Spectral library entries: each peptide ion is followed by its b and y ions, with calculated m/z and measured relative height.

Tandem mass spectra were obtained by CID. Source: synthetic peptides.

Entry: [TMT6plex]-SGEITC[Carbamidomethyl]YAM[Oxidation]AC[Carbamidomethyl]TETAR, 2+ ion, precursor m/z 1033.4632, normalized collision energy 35
317.202(120) "b1"
347.204(170) "y3"
374.224(110) "b2"
476.246(130) "y4"
503.266(999) "b3"
577.294(130) "y5"
616.350(639) "b4"
675.268(10) "y11++"
717.398(460) "b5"
725.792(10) "y12++"
737.325(250) "y6"
782.334(10) "y13++"
808.362(470) "y7"
846.855(40) "y14++"
875.366(30) "y15++"
877.429(450) "b6"
955.397(250) "y8"
1040.492(300) "b7"
1111.529(699) "b8"
1189.498(190) "y10"
1258.565(210) "b9"
1329.602(150) "b10"
1349.528(230) "y11"
1450.576(370) "y12"
1489.632(70) "b11"
1563.660(240) "y13"
1590.680(40) "b12"
1692.703(30) "y14"
1719.723(100) "b13"
1749.724(70) "y15"
1820.770(30) "b14"
1891.807(80) "b15"

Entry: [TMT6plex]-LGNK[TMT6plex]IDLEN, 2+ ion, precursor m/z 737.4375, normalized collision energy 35
343.254(50) "b1"
400.276(50) "b2"
436.292(30) "b4++"
492.834(60) "b5++"
514.319(40) "b3"
550.347(999) "b6++"
606.889(90) "b7++"
671.411(310) "b8++"
871.577(10) "b4"
984.661(10) "b5"
1131.621(30) "y8"

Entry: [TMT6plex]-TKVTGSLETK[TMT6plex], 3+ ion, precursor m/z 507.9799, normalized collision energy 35
230.160(180) "b2++"
239.165(10) "y2++"
303.687(10) "y3++"
330.218(50) "b4++"
331.218(30) "b1"
358.729(50) "b5++"
360.229(100) "y4++"
376.276(599) "y1"
402.245(120) "b6++"
403.745(30) "y5++"
432.255(100) "y6++"
459.313(999) "b2"
477.323(779) "y2"
523.308(539) "b8++"
532.313(50) "y8++"
558.381(110) "b3"
573.832(300) "b9++"
596.361(20) "y9++"
606.366(809) "y3"
659.429(80) "b4"
716.450(40) "b5"
719.450(70) "y4"
803.482(70) "b6"
806.482(20) "y5"
863.504(20) "y6"
916.567(30) "b7"

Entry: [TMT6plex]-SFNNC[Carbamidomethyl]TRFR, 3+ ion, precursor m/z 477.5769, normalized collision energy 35
175.119(389) "y1"
239.648(78) "y3++"
290.172(156) "y4++"
317.202(389) "b1"
322.187(519) "y2"
370.187(169) "y5++"
427.208(234) "y6++"
464.271(791) "b2"
484.230(104) "y7++"
555.272(999) "b7++"
557.764(234) "y8++"
578.314(804) "b3"
579.336(402) "y4"
628.806(610) "b8++"
692.357(350) "b4"
739.367(39) "y5"
852.387(39) "b5"
853.410(39) "y6"
953.435(26) "b6"

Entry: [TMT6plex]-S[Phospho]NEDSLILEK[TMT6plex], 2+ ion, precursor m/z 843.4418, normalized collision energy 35
376.276(661) "y1"
397.169(135) "b1"
505.318(243) "y2"
511.211(27) "b2"
523.818(27) "y7++"
588.340(27) "y8++"
618.402(594) "y3"
640.254(135) "b3"
645.361(67) "y9++"
731.486(378) "y4"
755.281(850) "b4"
931.603(999) "y6"
955.397(67) "b6"
1046.630(256) "y7"
1068.481(283) "b7"
1175.672(108) "y8"
1181.565(148) "b8"
1289.715(243) "y9"
1310.608(256) "b9"

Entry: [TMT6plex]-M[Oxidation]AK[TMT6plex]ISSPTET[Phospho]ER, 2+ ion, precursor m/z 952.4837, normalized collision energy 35
304.162(679) "y2"
377.206(60) "b1"
448.243(70) "b2"
485.176(90) "y3"
550.237(20) "y9++"
595.354(70) "b7++"
614.218(100) "y4"
710.400(180) "b9++"
715.266(430) "y5"
764.385(410) "y11++"
800.907(559) "b10++"
805.501(659) "b3"
812.319(999) "y6"
865.428(250) "b11++"
899.351(509) "y7"
918.585(909) "b4"
986.383(629) "y8"
1005.617(470) "b5"
1092.649(949) "b6"
1099.467(440) "y9"
1189.702(60) "b7"
1290.749(90) "b8"
1419.792(659) "b9"
1456.725(90) "y10"
1527.762(210) "y11"
1600.806(30) "b10"
1729.848(330) "b11"

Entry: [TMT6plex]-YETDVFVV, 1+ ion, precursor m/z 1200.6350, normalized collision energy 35
393.234(20) "b1"
522.276(80) "b2"
623.324(40) "b3"
738.351(769) "b4"
837.419(559) "b5"
984.488(899) "b6"
1083.556(999) "b7"

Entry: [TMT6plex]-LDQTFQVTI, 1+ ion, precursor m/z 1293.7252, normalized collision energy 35
458.281(160) "b2"
586.340(70) "b3"
687.387(110) "b4"
834.456(200) "b5"
962.514(789) "b6"
1061.583(999) "b7"
1162.631(370) "b8"

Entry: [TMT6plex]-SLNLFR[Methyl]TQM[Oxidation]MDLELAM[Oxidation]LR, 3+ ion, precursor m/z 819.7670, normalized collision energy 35
798.907(999) "b11++"
861.486(20) "y7"
919.971(10) "b13++"
976.513(10) "y8"

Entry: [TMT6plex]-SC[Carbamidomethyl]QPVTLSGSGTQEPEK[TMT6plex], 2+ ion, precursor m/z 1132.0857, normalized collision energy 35
376.276(190) "y1"
477.233(100) "b2"
505.318(30) "y2"
602.371(999) "y3"
605.291(470) "b3"
702.344(110) "b4"
731.414(140) "y4"
801.413(400) "b5"
829.944(20) "y14++"
859.472(90) "y5"
902.460(350) "b6"
960.520(90) "y6"
1015.544(390) "b7"
1017.541(220) "y7"
1102.576(270) "b8"
1104.573(140) "y8"
1159.598(70) "b9"
1161.595(290) "y9"
1246.630(100) "b10"
1248.627(629) "y10"
1303.651(60) "b11"
1361.711(220) "y11"
1404.699(90) "b12"
1462.759(370) "y12"
1532.758(150) "b13"
1561.827(40) "y13"
1658.880(460) "y14"
1661.800(619) "b14"
1786.938(30) "y15"
1887.896(110) "b16"
1946.969(20) "y16"

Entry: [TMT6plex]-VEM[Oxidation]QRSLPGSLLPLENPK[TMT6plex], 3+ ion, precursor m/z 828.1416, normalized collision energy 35
329.239(30) "b1"
358.711(10) "y4++"
376.276(140) "y1"
445.242(10) "b5++"
458.281(40) "b2"
463.779(290) "y6++"
473.328(430) "y2"
488.758(10) "b6++"
520.321(50) "y7++"
545.300(40) "b7++"
587.371(210) "y3"
593.826(10) "b8++"
622.337(20) "b9++"
648.890(10) "y10++"
665.853(110) "b10++"
697.416(80) "y11++"
716.414(160) "y4"
722.395(380) "b11++"
733.375(50) "b4"
778.937(999) "b12++"
875.525(20) "y14++"
884.005(140) "b14++"
889.476(10) "b5"
926.551(989) "y6"
939.554(30) "y15++"
948.527(350) "b15++"
1005.548(230) "b16++"
1013.072(100) "y16++"
1039.635(90) "y7"
1054.075(20) "b17++"
1077.593(90) "y17++"
1089.592(60) "b7"
1152.719(10) "y8"
1393.825(40) "y11"
1443.783(30) "b11"
1556.867(160) "b12"

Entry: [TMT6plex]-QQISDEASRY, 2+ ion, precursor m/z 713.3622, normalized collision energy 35
358.229(160) "b1"
414.180(10) "y7++"
425.214(20) "y3"
486.287(180) "b2"
496.251(230) "y4"
599.371(170) "b3"
622.825(739) "b9++"
625.294(839) "y5"
686.403(90) "b4"
740.321(30) "y6"
801.430(999) "b5"
827.353(130) "y7"
930.473(290) "b6"
940.437(110) "y8"
1001.510(130) "b7"
1068.496(130) "y9"
1088.542(70) "b8"

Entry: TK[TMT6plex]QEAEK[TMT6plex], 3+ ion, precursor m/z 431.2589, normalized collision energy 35
230.160(90) "b2++"
253.163(30) "y2++"
288.681(100) "y3++"
294.189(110) "b3++"
353.203(70) "y4++"
358.711(579) "b4++"
376.276(739) "y1"
394.229(889) "b5++"
417.232(400) "y5++"
458.750(200) "b6++"
459.313(999) "b2"
505.318(909) "y2"
576.355(769) "y3"
587.371(190) "b3"
705.398(140) "y4"
716.414(50) "b4"